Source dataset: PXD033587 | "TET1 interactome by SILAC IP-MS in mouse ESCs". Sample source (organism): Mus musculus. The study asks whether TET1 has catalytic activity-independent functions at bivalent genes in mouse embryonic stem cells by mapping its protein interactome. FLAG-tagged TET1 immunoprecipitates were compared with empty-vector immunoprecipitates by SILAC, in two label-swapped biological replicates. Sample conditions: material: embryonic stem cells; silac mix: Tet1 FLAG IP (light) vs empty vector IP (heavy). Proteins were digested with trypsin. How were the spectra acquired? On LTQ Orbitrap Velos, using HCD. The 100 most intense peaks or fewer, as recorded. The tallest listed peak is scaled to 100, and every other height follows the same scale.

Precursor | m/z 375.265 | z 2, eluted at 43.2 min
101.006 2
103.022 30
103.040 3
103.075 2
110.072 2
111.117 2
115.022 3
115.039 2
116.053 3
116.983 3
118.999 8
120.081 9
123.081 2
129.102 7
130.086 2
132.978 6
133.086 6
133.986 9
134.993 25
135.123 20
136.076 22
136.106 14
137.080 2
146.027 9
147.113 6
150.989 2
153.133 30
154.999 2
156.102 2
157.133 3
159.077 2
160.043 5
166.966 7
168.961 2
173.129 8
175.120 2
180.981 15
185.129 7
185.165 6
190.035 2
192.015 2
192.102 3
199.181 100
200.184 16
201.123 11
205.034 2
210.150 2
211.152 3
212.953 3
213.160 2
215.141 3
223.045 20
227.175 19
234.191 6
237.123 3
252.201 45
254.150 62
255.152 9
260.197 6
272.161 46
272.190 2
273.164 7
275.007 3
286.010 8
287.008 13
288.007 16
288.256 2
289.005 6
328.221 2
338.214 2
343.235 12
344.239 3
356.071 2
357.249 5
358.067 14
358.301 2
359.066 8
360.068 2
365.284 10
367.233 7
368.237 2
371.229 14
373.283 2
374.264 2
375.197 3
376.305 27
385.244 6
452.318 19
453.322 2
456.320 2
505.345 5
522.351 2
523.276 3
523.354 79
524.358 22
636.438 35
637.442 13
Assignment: LLASLVK[+6.0201]
Match probability: 99%
Mods: a heavy SILAC label on K7; Intensity explained: 62%; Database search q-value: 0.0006; Protein: Transcription intermediary factor 1-beta (Trim28, Q62318); Position in protein: 256-262; Protein's organism: Mus musculus
Marked peaks: y1-H2O = 135.123, y1-NH3 = 136.106, y1 = 153.133, LA-CO internal = 157.133, AS internal = 159.077, SL-CO internal = 173.129, LA internal = 185.129, LV-CO internal = 185.165, a2 = 199.181, a2 isotope = 200.184, SL internal = 201.123, LV internal = 213.160, b2 = 227.175, y2-H2O = 234.191, y2 = 252.201, LAS-H2O internal = 254.150, LAS-H2O internal isotope = 255.152, LAS internal = 272.161, LAS internal isotope = 273.164, a4 = 357.249, y3 = 365.284, b4-H2O = 367.233, b4-H2O isotope = 368.237, ASLV internal = 371.229, b4 = 385.244, y4 = 452.318, y4 isotope = 453.322, y5-H2O = 505.345, y5 = 523.354, y5 isotope = 524.358, y6 = 636.438, y6 isotope = 637.442